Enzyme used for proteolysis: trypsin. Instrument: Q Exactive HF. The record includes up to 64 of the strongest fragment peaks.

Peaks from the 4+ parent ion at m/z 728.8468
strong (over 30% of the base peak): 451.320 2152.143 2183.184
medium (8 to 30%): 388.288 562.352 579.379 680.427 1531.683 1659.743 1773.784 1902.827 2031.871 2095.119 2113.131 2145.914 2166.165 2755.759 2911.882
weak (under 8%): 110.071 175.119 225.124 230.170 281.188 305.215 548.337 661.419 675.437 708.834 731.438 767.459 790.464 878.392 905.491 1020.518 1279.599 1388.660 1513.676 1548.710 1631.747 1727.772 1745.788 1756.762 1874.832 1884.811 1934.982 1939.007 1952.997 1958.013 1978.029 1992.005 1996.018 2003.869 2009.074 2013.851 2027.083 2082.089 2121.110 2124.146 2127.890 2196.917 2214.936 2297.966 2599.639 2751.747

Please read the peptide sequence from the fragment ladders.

The precursor's neutral mass is 2911.358 Da, given m/z 728.8468 and charge 4+.

y series, C-terminal end first, starting from the mass of water plus a proton (19.018):
y1 451.320: +432.302 = K(+304.21)
y2 579.379: +128.059 = Q
y3 680.427: +101.048 = T
y4 767.459: +87.032 = S
Spacing between the final y ion and MH+: 2144.91 = a stretch of undetermined residues

Series: b; read from: N-terminus; start: a proton (1.007):
b? 675.437: +674.430 = a stretch of undetermined residues
b? 790.464: +115.027 = D
b? 905.491: +115.027 = D
b? 1020.518: +115.027 = D
b? 1279.599: +259.081 = a gap that may be C(+57.02) + V, or M + Q (this step gives no order)
b? 1531.683: +252.084 = a gap that may be D + H (this step gives no order)
b? 1659.743: +128.060 = Q
b? 1773.784: +114.041 = N
b? 1902.827: +129.043 = E
b? 2031.871: +129.044 = E
b? 2145.914: +114.043 = N

Combined: (674.430 Da)DDD(259.081 Da)(252.084 Da)QNEENSTQK[TMTpro]. These steps give only the mass of each gap.

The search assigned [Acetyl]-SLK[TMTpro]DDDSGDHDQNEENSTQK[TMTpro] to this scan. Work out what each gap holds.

Gap 674.430 -> [Acetyl]-SLK[TMTpro] (674.429)
Gap 259.081 -> SGD (259.080)
Gap 252.084 -> HD (252.086)
Whole peptide: calculated 2911.356 Da, measured 2911.358.

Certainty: almost certain, 99%
Fragment assignments: 451.320 is y_1 +K[TMTpro] | 579.379 is y_2 +Q | 680.427 is y_3 +T | 767.459 is y_4 +S | 675.437 is b_3 +[Acetyl]-SLK[TMTpro] | 790.464 is b_4 +D | 905.491 is b_5 +D | 1020.518 is b_6 +D | 1279.599 is b_9 +SGD | 708.834 is b_10²⁺ +H | 1531.683 is b_11 +D | 1659.743 is b_12 +Q | 1773.784 is b_13 +N | 1902.827 is b_14 +E | 2031.871 is b_15 +E | 2145.914 is b_16 +N | 562.352 is y_2-NH3 | 1874.832 is y_14-H2O | 225.124 is b_2-H2O | 1513.676 is b_11-H2O | 1756.762 is b_13-NH3 | 878.392 is b_13-H2O²⁺ | 1884.811 is b_14-H2O | 2013.851 is b_15-H2O | 2127.890 is b_16-H2O | 2214.936 is b_17-H2O | 1631.747 is a_12 | 1745.788 is a_13 | 2003.869 is a_15 | 548.337 is int K[TMTpro]D | 661.419 is int LK[TMTpro]D | 110.071 is H immonium | 305.215 is intact tag